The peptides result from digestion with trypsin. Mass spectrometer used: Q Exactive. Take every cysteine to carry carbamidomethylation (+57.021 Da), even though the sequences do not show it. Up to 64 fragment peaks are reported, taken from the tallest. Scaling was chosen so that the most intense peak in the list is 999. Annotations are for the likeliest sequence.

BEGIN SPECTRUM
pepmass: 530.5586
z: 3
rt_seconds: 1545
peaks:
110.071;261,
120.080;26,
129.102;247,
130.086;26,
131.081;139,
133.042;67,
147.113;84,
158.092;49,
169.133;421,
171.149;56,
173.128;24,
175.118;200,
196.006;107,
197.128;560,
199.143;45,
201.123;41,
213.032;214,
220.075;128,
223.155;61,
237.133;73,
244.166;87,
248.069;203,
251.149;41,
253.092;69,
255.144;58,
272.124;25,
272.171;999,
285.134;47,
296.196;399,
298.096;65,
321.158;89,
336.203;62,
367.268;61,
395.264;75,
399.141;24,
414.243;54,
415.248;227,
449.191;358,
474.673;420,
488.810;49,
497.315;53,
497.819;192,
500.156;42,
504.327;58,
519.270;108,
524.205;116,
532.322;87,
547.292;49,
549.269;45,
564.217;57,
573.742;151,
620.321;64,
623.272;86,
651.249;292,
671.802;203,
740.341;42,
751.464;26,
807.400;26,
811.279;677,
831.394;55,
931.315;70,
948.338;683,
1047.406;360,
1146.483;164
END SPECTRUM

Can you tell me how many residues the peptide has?
14 residues in total.

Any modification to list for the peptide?
No modification to report.

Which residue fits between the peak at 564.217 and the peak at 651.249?
Here the gap is 87.032, a match for serine (S) with its residue mass of 87.032.

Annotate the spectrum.
175.118 -> y1, 449.191 -> y4, 564.217 -> y5, 651.249 -> y6, 811.279 -> y7, 948.338 -> y8, 474.673 -> y8^2, 1047.406 -> y9, 524.205 -> y9^2, 1146.483 -> y10, 573.742 -> y10^2, 623.272 -> y11^2, 671.802 -> y12^2, 248.069 -> b2, 158.092 -> y1-17, 931.315 -> y8-17, 220.075 -> a2, 169.133 -> internal PV-28, 171.149 -> internal VV-28, 197.128 -> internal PV, 199.143 -> internal VV, 237.133 -> internal VH, 296.196 -> internal PVV, 298.096 -> internal HC, 336.203 -> internal VVH, 395.264 -> internal PVVV, 500.156 -> internal HCSD, 532.322 -> internal PVVVH, 110.071 -> Imm-H, 133.042 -> Imm-C(cam)

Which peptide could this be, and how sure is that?
1) SCPVVVHCSDGCGR | near certain

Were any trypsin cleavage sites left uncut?
Zero.

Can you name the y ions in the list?
y1, y4, y5, y6, y7, y8, y9, y10, y11 and y12.

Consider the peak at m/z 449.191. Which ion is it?
The ion y4 gives the peak at m/z 449.191; it corresponds to the last 4 residues (GCGR), charge 1+.